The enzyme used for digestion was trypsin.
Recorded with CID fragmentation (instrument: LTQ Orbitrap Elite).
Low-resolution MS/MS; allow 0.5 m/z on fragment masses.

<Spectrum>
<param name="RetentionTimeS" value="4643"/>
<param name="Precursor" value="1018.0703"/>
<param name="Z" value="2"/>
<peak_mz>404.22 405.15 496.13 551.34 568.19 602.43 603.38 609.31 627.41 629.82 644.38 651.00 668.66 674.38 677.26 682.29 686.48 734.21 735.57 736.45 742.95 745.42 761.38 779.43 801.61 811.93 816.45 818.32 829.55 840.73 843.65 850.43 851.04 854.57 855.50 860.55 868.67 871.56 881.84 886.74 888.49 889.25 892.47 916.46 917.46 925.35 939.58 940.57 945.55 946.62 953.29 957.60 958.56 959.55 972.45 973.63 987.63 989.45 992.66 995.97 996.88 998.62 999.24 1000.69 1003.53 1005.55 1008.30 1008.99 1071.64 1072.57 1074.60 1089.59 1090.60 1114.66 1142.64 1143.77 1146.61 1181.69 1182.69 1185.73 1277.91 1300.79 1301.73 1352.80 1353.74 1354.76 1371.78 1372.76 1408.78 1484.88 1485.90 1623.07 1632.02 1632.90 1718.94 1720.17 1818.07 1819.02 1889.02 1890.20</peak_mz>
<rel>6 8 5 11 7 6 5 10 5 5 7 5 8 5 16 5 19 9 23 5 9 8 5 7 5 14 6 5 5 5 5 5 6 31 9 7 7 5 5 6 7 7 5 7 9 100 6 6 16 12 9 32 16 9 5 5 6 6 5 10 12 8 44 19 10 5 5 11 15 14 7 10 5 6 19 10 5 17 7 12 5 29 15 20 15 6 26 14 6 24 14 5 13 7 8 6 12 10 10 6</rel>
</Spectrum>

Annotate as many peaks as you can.
y_4 at 404.22; y_5 +F at 551.34; y_7 +AI at 735.57; y_8 +D at 850.43; y_11 +PYA at 1181.69; y_13 +AR at 1408.78; y_15 +TI at 1623.07; y_15^2 at 811.93; y_16^2 +I at 868.67; y_17^2 +L at 925.35; b_6 at 627.41; b_8 +AR at 854.57; b_10 +PY at 1114.66; b_11 +A at 1185.73; b_12 +D at 1300.79; b_13 +A at 1371.78; b_13^2 at 686.48; b_14 +I at 1484.88; b_14^2 at 742.95; b_15 +F at 1632.02; b_16 +S at 1718.94; b_17 +V at 1818.07; b_18 +A at 1889.02; b_6-18 at 609.31; precursor-18^2 at 1008.99; y_7 13C at 736.45; b_8 13C at 855.50; y_11 13C at 1182.69; b_12 13C at 1301.73; b_13 13C at 1372.76; b_14 13C at 1485.90; b_15 13C at 1632.90; b_17 13C at 1819.02; b_18 13C at 1890.20

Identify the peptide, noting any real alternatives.
ADLITIARPYADAIFSVAK
ID confidence: firm

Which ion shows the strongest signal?
Identity of m/z 925.35: y_17^2 - the last 17 residues (LITIARPYADAIFSVAK), charge 2+.

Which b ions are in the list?
b6, b8, b10, b11, b12, b13, b14, b15, b16, b17 and b18.